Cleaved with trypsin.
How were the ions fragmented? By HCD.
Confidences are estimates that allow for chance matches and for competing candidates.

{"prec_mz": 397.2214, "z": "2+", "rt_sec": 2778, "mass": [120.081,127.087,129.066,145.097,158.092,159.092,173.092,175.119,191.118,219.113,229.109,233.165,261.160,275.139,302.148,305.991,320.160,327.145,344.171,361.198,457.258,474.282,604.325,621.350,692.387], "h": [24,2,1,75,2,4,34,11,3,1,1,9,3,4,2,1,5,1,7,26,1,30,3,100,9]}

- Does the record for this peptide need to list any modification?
  No.

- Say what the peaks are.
  175.119 (y1) | 361.198 (y2) | 474.282 (y3) | 621.350 (y4) | 692.387 (y5) | 173.092 (b2) | 320.160 (b3) | 158.092 (y1-NH3) | 344.171 (y2-NH3) | 457.258 (y3-NH3) | 604.325 (y4-NH3) | 302.148 (b3-H2O) | 145.097 (a2) | 191.118 (internal AF-CO) | 219.113 (internal AF) | 233.165 (internal FL-CO) | 261.160 (internal FL) | 120.081 (F immonium) | 159.092 (W immonium)

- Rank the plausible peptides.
  1. TAFLWR - 99%